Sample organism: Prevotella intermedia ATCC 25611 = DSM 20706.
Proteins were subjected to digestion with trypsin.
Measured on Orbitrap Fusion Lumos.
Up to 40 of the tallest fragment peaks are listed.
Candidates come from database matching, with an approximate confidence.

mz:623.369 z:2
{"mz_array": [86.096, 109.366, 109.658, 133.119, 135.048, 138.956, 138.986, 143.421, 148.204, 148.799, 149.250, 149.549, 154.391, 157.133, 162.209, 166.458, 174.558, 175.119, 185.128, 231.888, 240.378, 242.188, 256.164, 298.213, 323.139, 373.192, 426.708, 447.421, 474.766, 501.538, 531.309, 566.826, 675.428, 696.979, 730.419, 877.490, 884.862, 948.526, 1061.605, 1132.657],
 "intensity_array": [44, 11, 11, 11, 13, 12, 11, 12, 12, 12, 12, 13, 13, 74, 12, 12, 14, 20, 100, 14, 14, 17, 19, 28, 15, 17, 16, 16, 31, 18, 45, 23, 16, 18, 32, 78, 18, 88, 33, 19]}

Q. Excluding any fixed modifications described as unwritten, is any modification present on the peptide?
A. No reportable modification.

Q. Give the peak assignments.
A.
86.096	Imm-L/I
157.133	a2
175.119	y1
185.128	b2
242.188	internal IK
256.164	internal ALA
298.213	b3
474.766	y8 2+
531.309	y9 2+
566.826	y10 2+
730.419	y6
877.490	y7
948.526	y8
1061.605	y9
1132.657	y10

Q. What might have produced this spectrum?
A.
  IALAFNEAIKR	99%

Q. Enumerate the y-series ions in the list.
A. y1, y6, y7, y8, y9 and y10.

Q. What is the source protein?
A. Urocanate hydratase (hutU, A0A2A6EE48), residues 513 to 523.